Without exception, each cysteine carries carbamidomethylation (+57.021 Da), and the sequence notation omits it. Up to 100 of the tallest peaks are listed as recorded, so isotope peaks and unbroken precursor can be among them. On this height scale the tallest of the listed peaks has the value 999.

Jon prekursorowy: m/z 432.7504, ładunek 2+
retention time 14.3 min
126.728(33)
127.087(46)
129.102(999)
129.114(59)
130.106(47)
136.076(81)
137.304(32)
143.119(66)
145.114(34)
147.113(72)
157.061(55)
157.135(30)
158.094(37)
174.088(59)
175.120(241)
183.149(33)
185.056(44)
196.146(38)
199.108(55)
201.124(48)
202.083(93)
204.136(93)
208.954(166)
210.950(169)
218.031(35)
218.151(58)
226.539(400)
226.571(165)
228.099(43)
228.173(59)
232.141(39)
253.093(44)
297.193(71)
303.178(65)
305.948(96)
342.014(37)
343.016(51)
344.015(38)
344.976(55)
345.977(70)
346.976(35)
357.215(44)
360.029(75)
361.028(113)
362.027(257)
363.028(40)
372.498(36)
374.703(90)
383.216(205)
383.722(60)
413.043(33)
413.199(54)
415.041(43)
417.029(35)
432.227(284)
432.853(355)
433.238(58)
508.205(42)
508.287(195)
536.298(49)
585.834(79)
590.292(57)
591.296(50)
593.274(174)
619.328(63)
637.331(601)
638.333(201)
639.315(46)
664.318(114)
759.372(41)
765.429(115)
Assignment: VKEYLGR
Est. probability: 95%
Modifications: none | Chemical formula: C39H65N11O11 | Share of listed intensity explained: 27% | Cleavages seen: 5 of 6 | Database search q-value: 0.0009 | Residues whose order the peaks leave open: Y4-L5
Peak assignments: Imm-R (129.114), Imm-Y (136.076), y1-NH3 (158.094), y1 (175.120), b2 (228.173), y2 (232.141), b3 (357.215), y6-NH3++ (374.703), y6++ (383.216), y6++ isotope (383.722), y4 (508.287), y5-H2O (619.328), y5 (637.331), y5 isotope (638.333), y6 (765.429)

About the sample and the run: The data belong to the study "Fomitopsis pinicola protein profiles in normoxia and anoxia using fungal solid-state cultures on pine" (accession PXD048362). Sample: Fomitopsis pinicola. Proteins were subjected to digestion with trypsin. Spectrometer: Orbitrap Exploris 480.